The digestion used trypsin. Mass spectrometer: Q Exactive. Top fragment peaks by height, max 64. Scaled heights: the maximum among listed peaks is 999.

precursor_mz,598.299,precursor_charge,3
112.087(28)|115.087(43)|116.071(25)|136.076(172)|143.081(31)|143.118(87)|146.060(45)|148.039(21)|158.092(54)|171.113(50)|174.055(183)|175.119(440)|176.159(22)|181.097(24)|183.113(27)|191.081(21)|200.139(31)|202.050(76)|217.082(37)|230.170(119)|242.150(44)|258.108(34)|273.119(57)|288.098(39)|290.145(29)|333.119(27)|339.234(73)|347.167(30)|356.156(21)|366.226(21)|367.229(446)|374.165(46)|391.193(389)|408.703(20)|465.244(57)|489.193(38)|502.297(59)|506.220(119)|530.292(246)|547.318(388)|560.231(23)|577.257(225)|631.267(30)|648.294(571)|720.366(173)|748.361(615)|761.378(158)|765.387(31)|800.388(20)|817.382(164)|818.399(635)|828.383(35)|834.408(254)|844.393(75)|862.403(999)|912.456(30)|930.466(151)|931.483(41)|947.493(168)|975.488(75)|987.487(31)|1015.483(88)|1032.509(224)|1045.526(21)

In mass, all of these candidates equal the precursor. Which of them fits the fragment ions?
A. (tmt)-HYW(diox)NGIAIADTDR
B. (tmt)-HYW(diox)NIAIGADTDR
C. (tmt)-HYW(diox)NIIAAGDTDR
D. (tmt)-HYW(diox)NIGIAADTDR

D

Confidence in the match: strong
Annotation:
112.087,imm(R-NH3)
115.087,internal-AA-CO
136.076,imm(Y)
143.081,internal-AA
143.118,internal-IG-CO
158.092,y1-NH3
171.113,internal-IG
175.119,y1
217.082,internal-DT
230.170,intact tag
242.150,internal-GIA
258.108,internal-AAD
273.119,y2-NH3
290.145,y2
333.119,internal-W(diox)N
339.234,a1
367.229,b1
374.165,y3-NH3
391.193,y3
489.193,y4-NH3
502.297,a2
506.220,y4
530.292,b2
560.231,y5-NH3
577.257,y5
631.267,y6-NH3
648.294,y6
720.366,a3
748.361,b3
761.378,y7
800.388,y8-H2O
818.399,y8
834.408,a4
844.393,b4-H2O
862.403,b4
931.483,y9
947.493,a5
975.488,b5
1015.483,b6-NH3
1032.509,b6
1045.526,y10